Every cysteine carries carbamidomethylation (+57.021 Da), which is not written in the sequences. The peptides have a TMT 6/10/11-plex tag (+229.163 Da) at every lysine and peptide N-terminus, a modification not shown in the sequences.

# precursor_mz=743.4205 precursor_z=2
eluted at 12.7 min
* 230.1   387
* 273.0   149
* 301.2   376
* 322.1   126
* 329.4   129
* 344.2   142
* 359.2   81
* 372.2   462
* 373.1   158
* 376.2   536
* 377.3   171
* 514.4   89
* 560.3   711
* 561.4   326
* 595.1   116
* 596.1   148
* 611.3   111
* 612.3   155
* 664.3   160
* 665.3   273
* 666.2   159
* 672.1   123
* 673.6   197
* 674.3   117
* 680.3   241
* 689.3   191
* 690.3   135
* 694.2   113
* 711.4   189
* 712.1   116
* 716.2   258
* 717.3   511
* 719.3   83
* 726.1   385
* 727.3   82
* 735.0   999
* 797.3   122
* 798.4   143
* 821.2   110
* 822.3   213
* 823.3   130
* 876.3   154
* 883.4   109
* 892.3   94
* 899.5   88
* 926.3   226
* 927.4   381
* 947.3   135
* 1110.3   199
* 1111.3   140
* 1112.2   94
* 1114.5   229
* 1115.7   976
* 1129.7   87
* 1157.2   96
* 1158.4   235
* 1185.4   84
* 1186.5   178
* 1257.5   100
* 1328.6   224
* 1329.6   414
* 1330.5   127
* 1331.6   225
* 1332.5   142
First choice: AAPAAGEEPSK
Conf.: 0.98
Precursor error: +1.6 ppm
Share of listed intensity explained: 28%
Cleavages seen: 6 of 10
Taxon: Homo sapiens
Precursor neutral mass: 1484.826 Da
Termini: one end was not made by the enzyme
Explained peaks: 376.2 -> y1 | 560.3 -> y3 | 689.3 -> y4 | 1114.5 -> y9 | 301.2 -> b1 | 372.2 -> b2 | 611.3 -> b5 | 797.3 -> b7 | 926.3 -> b8 | 359.2 -> y1-NH3 | 273.0 -> a1 | 344.2 -> a2 | 373.1 -> b2 isotope | 377.3 -> y1 isotope | 561.4 -> y3 isotope

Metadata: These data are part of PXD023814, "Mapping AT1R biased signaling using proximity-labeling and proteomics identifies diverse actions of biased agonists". This one is from Homo sapiens. The peptides come from proteins digested with trypsin. Frag. method: CID. Fragments were measured at unit resolution, so match them within 0.5 m/z.